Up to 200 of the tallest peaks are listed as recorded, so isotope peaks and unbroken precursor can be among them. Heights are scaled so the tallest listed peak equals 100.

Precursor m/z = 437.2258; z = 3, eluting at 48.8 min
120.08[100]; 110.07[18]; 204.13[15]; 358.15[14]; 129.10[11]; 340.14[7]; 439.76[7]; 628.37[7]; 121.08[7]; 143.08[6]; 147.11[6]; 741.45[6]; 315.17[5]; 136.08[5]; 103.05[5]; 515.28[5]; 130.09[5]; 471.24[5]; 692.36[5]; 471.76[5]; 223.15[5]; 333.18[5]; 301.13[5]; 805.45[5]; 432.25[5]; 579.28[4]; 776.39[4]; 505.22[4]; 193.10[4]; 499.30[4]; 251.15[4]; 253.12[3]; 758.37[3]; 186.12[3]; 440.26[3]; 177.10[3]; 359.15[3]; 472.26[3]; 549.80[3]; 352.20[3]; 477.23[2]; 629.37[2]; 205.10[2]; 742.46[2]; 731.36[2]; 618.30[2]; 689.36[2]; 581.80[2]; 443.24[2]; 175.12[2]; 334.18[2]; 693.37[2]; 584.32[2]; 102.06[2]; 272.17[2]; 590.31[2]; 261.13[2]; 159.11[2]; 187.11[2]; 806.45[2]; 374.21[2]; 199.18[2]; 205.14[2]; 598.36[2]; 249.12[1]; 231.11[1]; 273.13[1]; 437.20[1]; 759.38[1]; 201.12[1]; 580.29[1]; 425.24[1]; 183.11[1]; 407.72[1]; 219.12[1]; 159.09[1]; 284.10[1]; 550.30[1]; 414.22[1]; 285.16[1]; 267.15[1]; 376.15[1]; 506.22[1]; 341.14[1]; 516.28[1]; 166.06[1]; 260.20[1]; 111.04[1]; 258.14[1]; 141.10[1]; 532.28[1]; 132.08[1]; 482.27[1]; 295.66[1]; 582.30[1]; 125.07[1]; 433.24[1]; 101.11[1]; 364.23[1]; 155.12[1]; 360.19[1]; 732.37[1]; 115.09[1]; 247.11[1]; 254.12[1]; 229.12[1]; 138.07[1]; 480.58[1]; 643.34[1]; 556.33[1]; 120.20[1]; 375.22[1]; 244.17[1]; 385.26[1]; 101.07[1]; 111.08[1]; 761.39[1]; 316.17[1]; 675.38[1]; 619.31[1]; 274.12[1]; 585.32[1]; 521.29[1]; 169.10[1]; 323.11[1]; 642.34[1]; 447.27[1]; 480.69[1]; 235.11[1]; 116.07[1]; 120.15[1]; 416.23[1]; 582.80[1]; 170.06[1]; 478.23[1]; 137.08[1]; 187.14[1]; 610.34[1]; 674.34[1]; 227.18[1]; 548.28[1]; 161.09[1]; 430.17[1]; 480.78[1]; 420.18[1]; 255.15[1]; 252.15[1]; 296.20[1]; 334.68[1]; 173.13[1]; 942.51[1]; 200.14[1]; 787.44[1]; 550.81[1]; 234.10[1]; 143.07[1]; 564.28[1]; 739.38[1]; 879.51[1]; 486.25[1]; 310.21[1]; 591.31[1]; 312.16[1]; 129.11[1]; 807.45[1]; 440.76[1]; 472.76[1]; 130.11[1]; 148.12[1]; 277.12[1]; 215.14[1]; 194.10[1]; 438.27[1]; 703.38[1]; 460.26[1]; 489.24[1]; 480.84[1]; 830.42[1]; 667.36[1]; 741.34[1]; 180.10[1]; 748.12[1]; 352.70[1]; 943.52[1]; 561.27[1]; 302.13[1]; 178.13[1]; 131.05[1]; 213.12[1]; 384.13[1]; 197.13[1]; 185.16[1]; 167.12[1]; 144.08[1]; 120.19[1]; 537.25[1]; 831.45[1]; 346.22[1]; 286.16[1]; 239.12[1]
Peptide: FGYHIIM(ox)VEGK
Assignment confidence: 99%
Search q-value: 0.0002; From protein: Peptidyl-prolyl cis-trans isomerase (Dmel\CG11858, Q9VBU4)
Explained peaks:
  147.11 y1
  204.13 y2
  333.18 y3
  432.25 y4
  579.28 y5
  692.36 y6
  805.45 y7
  942.51 y8
  471.76 y8^2+
  581.80 y10^2+
  205.10 b2
  505.22 b4
  618.30 b5
  129.10 y1-18
  130.09 y1-17
  186.12 y2-18
  187.11 y2-17
  315.17 y3-18
  515.28 y5-64
  561.27 y5-18
  628.37 y6-64
  741.45 y7-64
  787.44 y7-18
  439.76 y8-64^2+
  549.80 y10-64^2+
  177.10 a2
  477.23 a4
  590.31 a5
  199.18 II-28 internal
  201.12 VE-28 internal
  219.12 M(ox)V-28 internal
  223.15 HI-28 internal
  227.18 II internal
  229.12 VE internal
  247.11 M(ox)V internal
  251.15 HI internal
  261.13 IM(ox) internal
  273.13 YH-28 internal
  301.13 YH internal
  358.15 GYH internal
  360.19 IM(ox)V internal
  364.23 HII internal
  374.21 IIM(ox) internal
  376.15 M(ox)VE internal
  414.22 YHI internal
  471.24 GYHI internal
  101.11 immonium K
  102.06 immonium E
  110.07 immonium H
  120.08 immonium F
  136.08 immonium Y
  111.08 immonium H M+1
  130.11 y1-18 M+1
  137.08 immonium Y M+1
  148.12 y1 M+1
  205.14 y2 M+1
  252.15 HI internal M+1
  302.13 YH internal M+1
  316.17 y3-18 M+1
  334.18 y3 M+1
  359.15 GYH internal M+1
  440.26 y8-64^2+ M+1
  440.76 y8-64^2+ M+2
  472.26 y8^2+ M+1
  472.76 y8^2+ M+2
  478.23 a4 M+1
  506.22 b4 M+1
  516.28 y5-64 M+1
  550.30 y10-64^2+ M+1
  550.81 y10-64^2+ M+2
  580.29 y5 M+1
  582.30 y10^2+ M+1
  582.80 y10^2+ M+2
  591.31 a5 M+1
  619.31 b5 M+1
  629.37 y6-64 M+1
  693.37 y6 M+1
  742.46 y7-64 M+1
  806.45 y7 M+1
  807.45 y7 M+2

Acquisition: This sample is of Drosophila melanogaster origin. The enzyme used for digestion was trypsin. Spectra from Q Exactive, fragmentation method HCD.